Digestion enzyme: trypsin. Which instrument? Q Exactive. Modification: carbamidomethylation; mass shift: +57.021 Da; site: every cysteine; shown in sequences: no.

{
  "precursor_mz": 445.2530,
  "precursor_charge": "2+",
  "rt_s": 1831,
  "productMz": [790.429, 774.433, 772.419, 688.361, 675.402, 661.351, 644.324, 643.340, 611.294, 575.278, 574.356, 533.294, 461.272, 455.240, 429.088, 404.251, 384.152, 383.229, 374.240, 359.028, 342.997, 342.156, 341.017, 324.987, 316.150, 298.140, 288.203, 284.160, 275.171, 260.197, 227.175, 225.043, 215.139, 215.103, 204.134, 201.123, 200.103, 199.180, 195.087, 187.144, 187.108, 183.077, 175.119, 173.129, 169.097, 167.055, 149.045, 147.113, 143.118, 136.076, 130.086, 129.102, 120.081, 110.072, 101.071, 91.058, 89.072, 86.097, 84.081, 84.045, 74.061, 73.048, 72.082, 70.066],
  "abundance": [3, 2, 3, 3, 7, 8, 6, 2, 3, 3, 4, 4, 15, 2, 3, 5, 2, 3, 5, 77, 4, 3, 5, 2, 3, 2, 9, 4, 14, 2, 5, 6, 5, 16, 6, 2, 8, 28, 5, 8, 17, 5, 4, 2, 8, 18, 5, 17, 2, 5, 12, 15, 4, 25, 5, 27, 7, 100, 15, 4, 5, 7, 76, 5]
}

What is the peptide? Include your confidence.
VDTISVAGK
Confidence: 0.99

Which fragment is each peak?
147.113,y1 +K
204.134,y2 +G
275.171,y3 +A
374.240,y4 +V
461.272,y5 +S
574.356,y6 +I
675.402,y7 +T
790.429,y8 +D
215.103,b2 +VD
316.150,b3 +T
129.102,y1-H2O
130.086,y1-NH3
772.419,y8-H2O
298.140,b3-H2O
187.108,a2
173.129,int(IS-CO)
187.144,int(TI-CO)
201.123,int(IS)
215.139,int(TI)
72.082,imm(V)
74.061,imm(T)
84.081,imm(K-NH3)
86.097,imm(L/I)

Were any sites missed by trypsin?
None present.

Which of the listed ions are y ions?
y1, y2, y3, y4, y5, y6, y7 and y8.

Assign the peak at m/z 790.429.
m/z 790.429 is y8: the last 8 residues (DTISVAGK), charge 1+.